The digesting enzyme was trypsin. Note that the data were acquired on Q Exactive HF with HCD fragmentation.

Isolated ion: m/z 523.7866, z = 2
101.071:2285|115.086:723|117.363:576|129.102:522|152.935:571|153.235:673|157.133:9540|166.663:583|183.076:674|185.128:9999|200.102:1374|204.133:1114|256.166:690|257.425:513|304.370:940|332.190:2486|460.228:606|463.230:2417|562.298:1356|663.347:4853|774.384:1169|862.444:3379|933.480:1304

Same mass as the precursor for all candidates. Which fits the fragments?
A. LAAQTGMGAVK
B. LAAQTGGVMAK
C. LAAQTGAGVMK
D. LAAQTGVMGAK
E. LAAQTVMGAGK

E, which is LAAQTVMGAGK. The matched b and y ions number 6 for A, 6 for B, 6 for C, 6 for D and 9 for E.

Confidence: 0.99
What each peak is: y2 +GK at 204.133, y4 +GA at 332.190, y5 +M at 463.230, y6 +V at 562.298, y7 +T at 663.347, y9 +AQ at 862.444, y10 +A at 933.480, b2 +LA at 185.128, b3 +A at 256.166, y1-H2O at 129.102, y8-NH3 at 774.384, a2 at 157.133, AQ internal at 200.102, Imm-Q at 101.071